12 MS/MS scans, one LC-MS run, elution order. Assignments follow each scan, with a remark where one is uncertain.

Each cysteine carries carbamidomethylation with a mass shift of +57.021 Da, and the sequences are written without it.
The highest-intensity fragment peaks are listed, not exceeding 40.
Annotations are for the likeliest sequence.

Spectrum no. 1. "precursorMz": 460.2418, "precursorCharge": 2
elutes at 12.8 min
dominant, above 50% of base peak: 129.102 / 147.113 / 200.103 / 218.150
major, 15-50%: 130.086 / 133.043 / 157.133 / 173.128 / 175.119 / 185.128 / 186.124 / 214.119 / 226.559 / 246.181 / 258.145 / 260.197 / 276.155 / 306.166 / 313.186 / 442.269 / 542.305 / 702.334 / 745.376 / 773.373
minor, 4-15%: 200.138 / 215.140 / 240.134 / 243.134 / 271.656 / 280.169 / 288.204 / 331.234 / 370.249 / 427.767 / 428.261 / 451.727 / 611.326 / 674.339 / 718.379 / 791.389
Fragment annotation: y1-18 129.102, y1-17 130.086, imm C(cam) 133.043, y1 147.113, y2-18 200.138, y2 218.150, b5^2 271.656, b4 428.261, precursor-17^2 451.727, b5 542.305, a6 674.339, b6 702.334, a7 745.376, b7 773.373
Candidates, best first:
1) RLTGNCAK - 0.99
Bonds covered: 4 of 7
Precursor neutral mass: 918.469 Da

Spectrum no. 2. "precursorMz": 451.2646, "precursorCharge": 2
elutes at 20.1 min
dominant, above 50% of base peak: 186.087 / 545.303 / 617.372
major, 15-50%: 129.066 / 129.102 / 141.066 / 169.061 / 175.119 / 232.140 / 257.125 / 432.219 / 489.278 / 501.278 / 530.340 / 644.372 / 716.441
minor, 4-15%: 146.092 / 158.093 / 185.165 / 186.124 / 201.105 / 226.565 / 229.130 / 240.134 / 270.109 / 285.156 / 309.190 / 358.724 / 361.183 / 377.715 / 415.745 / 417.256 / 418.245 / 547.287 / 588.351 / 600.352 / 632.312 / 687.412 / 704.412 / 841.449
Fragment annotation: y1-18 129.102, b2-18 240.134, y3 417.256, y5 644.372
Candidates, best first:
1) KEINNRK - 0.65
2) AGVTREIR - 0.05
Precursor neutral mass: 900.515 Da
Looks chimeric with: AGQVLAEGR (2+, m/z 450.75): b2 129.066, y1 175.119, y2 232.140, b3 257.125, y3 361.183, y4 432.219, y5 545.303

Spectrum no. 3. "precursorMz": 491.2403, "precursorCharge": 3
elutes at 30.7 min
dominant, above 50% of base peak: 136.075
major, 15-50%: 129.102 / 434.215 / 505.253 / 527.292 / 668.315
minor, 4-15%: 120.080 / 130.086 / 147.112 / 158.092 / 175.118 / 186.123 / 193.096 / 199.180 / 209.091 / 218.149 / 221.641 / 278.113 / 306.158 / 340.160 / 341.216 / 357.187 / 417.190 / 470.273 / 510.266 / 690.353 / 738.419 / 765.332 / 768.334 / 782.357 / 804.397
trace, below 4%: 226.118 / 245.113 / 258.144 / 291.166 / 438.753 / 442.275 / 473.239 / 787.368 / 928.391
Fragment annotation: imm Y 136.075, y1-17 158.092, y1 175.118, b2 186.123, b3-17 226.118, int YN 278.113, y2 306.158, b4-17 340.160, b4 357.187, y3-17 417.190, y3 434.215, a5 442.275, b5 470.273, y4 505.253, b6-17 510.266, b6 527.292, y5 668.315, b7 690.353, y6-17 765.332, y6 782.357, b8-17 787.368, b8 804.397, y7-17 928.391
Candidates, best first:
1) KGGNIGYNYAQMR - 0.99
Bonds covered: 10 of 12
Precursor neutral mass: 1470.699 Da

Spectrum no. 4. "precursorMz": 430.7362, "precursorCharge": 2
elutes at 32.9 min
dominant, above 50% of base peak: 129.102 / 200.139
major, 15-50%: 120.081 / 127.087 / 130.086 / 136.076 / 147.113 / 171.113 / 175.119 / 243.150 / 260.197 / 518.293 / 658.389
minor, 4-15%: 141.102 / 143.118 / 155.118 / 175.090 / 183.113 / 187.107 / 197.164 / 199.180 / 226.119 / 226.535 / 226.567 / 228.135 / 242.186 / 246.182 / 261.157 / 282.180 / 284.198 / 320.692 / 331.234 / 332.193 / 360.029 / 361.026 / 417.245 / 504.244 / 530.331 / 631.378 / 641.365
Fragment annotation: a2 175.090, y1 175.119, y5-18^2 320.692, y3 417.245, y4 530.331, y5-17 641.365, y5 658.389
Candidates, best first:
1) AMQIIER - 0.90
Bonds covered: 4 of 6
Precursor neutral mass: 859.458 Da

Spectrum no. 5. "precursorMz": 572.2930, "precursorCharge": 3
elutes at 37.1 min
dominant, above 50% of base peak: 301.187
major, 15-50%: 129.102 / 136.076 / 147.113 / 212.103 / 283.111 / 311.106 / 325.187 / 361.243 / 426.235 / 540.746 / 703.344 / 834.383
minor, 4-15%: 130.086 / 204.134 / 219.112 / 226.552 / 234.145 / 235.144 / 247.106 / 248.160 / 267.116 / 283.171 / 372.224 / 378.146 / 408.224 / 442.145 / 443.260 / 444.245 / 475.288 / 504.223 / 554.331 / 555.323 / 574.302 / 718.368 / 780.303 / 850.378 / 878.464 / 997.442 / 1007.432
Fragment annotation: y1-18 129.102, y1-17 130.086, imm Y 136.076, y1 147.113, y2 234.145, a2 235.144, y4-18 443.260, y4-17 444.245, y6 718.368
Candidates, best first:
1) YVDKYSQIQENISK - 0.60
Precursor neutral mass: 1713.857 Da
Looks chimeric with: M(+15.99)YMEMAAPGK (2+, m/z 572.74): y2 204.134, y3 301.187, b2 311.106, y4 372.224, b3 442.145, y6 574.302, y7 703.344, y8 834.383, y9 997.442

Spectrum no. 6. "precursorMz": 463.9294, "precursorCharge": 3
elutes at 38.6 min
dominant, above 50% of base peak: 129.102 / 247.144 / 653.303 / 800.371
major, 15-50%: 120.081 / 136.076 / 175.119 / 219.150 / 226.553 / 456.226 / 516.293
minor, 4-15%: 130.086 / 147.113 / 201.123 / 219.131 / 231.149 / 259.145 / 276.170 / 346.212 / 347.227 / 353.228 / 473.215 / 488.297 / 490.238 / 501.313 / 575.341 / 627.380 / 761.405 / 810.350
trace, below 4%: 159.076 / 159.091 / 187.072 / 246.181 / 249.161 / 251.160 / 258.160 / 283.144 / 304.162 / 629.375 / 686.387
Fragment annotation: y1-18 129.102, y1-17 130.086, imm Y 136.076, y1 147.113, y2 246.181, y3 347.227, b3 353.228, a4 488.297, b4 516.293, y5 575.341, b5 629.375, b6 686.387, y7 761.405
Candidates, best first:
1) RPVYIGEEVTVK - 0.99
Bonds covered: 8 of 11
Precursor neutral mass: 1388.766 Da

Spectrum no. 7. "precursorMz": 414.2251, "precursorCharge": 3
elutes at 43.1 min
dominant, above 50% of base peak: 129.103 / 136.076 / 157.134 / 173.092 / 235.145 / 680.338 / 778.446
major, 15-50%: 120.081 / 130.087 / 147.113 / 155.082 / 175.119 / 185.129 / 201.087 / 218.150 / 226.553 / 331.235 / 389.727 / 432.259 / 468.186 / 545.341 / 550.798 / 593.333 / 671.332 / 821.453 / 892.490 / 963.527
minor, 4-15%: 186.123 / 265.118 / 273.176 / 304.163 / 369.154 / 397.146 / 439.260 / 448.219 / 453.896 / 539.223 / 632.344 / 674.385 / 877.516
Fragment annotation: imm F 120.081, y1-18 129.103, y1-17 130.087, imm Y 136.076, y1 147.113, a2 173.092, b2 201.087, y2 218.150, y3 331.235, y7^2 389.727, int VGKF 432.259, y8^2 439.260, int GKFD 448.219, y5 593.333, y7 778.446, y8 877.516
Candidates, best first:
1) AEYVGKFDLAK - 0.99
Bonds covered: 7 of 10
Precursor neutral mass: 1239.653 Da

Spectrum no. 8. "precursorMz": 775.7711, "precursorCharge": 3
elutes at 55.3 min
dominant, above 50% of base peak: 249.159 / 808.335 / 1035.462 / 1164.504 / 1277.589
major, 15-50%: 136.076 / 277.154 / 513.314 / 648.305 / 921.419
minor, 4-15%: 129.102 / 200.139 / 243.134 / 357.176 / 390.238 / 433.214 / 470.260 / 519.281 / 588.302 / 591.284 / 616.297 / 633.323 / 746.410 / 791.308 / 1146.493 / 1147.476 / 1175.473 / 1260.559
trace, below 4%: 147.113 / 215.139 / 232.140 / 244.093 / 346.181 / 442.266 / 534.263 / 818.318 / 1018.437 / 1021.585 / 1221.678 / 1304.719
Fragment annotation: y1-18 129.102, imm Y 136.076, y1 147.113, y2-18 200.139, b9 1021.585, y11 1304.719
Candidates, best first:
1) GLLHKDLLMPTKEQIQYVAK - 0.60
Precursor neutral mass: 2324.291 Da

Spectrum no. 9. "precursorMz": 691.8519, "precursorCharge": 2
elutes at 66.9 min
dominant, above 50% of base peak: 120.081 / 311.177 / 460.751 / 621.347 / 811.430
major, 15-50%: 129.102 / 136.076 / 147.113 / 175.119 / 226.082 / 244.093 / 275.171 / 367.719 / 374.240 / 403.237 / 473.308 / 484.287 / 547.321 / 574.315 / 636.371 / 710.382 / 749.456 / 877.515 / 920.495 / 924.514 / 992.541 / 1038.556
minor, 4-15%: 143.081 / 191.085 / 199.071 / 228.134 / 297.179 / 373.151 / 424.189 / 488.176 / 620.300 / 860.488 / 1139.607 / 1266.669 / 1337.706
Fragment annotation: imm F 120.081, y1-18 129.102, imm Y 136.076, y1 147.113, b2-18 226.082, int VGA 228.134, b2 244.093, y3 275.171, b3-18 373.151, y4 374.240, y5 473.308, b4-18 488.176, y6 636.371, y7 749.456, y8-17 860.488, y8 877.515, y9 992.541, y10 1139.607
Candidates, best first:
1) ENFDQLYVVGAK - 0.99
Bonds covered: 9 of 11
Precursor neutral mass: 1381.689 Da
Looks chimeric with: RIVDHIADINLTYSTIAR (3+, m/z 691.05): y1 175.119, b4 484.287, y5 547.321, b5 621.347, y6 710.382, y7 811.430, b8 920.495, y8 924.514, y9 1038.556, y11 1266.669, y12 1337.706

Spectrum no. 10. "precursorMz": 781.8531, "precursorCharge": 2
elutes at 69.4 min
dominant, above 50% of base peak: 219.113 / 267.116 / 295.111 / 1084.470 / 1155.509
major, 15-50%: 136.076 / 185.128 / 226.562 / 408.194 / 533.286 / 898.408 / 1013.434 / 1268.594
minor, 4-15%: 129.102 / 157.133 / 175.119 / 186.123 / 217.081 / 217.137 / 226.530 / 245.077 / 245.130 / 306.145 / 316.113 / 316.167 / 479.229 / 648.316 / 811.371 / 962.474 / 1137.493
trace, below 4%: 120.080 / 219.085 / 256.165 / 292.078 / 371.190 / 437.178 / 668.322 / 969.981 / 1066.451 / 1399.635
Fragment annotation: imm Y 136.076, int IA-28 157.133, y1 175.119, int IA 185.128, int MI-28 217.137, int MI 245.130, int IAA 256.165, a2 267.116, b2 295.111, int MIA 316.167, int IAAD 371.190, b3 408.194, b4 479.229, y5 533.286, y6 648.316, y7 811.371, y8 898.408, y9 1013.434, y10 1084.470, y11-18 1137.493, y11 1155.509, y12 1268.594, y13 1399.635
Candidates, best first:
1) YMIAADSYDGGLMR - 0.99
Bonds covered: 10 of 13
Precursor neutral mass: 1561.692 Da

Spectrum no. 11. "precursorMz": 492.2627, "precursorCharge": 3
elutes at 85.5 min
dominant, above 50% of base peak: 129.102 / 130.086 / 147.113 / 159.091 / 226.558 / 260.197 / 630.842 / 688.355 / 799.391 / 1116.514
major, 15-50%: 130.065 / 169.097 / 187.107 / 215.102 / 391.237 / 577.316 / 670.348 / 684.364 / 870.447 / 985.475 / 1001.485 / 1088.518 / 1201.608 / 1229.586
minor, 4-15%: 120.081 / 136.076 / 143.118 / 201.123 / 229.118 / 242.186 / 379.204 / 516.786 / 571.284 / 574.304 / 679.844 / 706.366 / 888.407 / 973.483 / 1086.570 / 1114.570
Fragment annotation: y1-18 129.102, y1-17 130.086, y1 147.113, imm W 159.091, a2 187.107, int DI-28 201.123, b2 215.102, int DI 229.118, y2-18 242.186, y2 260.197, y3 391.237, y8^2 516.786, y9^2 574.304, y4 577.316, y10^2 630.842, b6 670.348, y11-17^2 679.844, y11^2 688.355, y5 706.366
Candidates, best first:
1) VDIDRAVEWMLK - 0.99
Bonds covered: 10 of 11
Precursor neutral mass: 1473.766 Da

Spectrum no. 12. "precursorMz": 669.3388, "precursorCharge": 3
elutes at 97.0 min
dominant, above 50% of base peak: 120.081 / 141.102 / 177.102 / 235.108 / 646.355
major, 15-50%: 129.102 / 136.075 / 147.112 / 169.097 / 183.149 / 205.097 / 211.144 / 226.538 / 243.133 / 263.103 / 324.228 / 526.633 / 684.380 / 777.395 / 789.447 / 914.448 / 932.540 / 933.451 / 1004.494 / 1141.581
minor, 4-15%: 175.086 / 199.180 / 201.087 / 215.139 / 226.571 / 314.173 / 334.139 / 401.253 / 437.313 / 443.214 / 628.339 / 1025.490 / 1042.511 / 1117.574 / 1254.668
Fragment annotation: imm F 120.081, y1-18 129.102, imm Y 136.075, y1 147.112, a2 177.102, b2 205.097, b3 334.139, int ELAE 443.214, y7 933.451, y8 1004.494, y9 1117.574
Candidates, best first:
1) GFELAELEIAWYNHVSK - 0.90
Bonds covered: 6 of 16
Precursor neutral mass: 2004.995 Da
Looks chimeric with: DFPAPILLVQHMPPGFTK (3+, m/z 670.03): b2 263.103, y6 646.355, y7 777.395, y8 914.448, y9 1042.511, y10 1141.581, y11 1254.668

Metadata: The specimen is from Fervidobacterium pennivorans DSM 9078. Digestion of the proteins employed trypsin. Acquisition was done on Orbitrap Exploris 480.